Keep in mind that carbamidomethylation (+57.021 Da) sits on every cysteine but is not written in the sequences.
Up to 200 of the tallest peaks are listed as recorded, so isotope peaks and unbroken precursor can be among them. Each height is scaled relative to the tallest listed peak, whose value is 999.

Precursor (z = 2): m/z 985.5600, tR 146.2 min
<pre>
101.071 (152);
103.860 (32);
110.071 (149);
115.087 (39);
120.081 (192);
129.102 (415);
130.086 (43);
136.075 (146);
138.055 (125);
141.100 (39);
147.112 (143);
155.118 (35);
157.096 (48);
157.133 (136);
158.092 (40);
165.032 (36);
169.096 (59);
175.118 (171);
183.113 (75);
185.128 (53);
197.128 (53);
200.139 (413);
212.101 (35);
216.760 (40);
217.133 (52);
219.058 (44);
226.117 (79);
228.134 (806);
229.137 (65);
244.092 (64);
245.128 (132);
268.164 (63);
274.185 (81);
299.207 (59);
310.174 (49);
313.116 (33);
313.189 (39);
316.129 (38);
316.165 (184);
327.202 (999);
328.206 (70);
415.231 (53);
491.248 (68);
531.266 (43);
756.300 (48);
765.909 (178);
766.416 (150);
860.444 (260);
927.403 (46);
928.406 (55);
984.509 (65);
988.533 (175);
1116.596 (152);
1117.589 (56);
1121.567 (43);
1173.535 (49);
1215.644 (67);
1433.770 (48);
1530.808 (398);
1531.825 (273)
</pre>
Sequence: NLVIPFAVQKGELTGEVR
Conf.: very high, 99%
Modifications: none
Formula: C89H148N24O26
Error: +2.9 ppm
From protein: Filamin-C (FLNC, Q14315)
Location: 1786-1803
Species: Homo sapiens
Stretches of unproven order: N1-L2, F6-V8, G11-E16
What each peak is:
imm. Q 101.071
imm. F 120.081
y1-NH3 158.092
y1 175.118
a2 200.139
internal-PF-CO 217.133
b2 228.134
b2 13C 229.137
internal-PF 245.128
y2 274.185
a3 299.207
b3-NH3 310.174
internal-PFA 316.165
b3 327.202
b3 13C 328.206
internal-PFAV 415.231
y14++ 765.909
y14++ 13C 766.416
y8 860.444
y9 988.533
y10 1116.596
y13 1433.770
y14 1530.808
y14 13C 1531.825

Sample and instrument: Species: Homo sapiens. Sample details: material: primary fibroblasts; treatment: interleukin 1-beta; extract: cytoplasmic fraction; method: Q Exactive, data-dependent, label-free. Fragmentation type: HCD.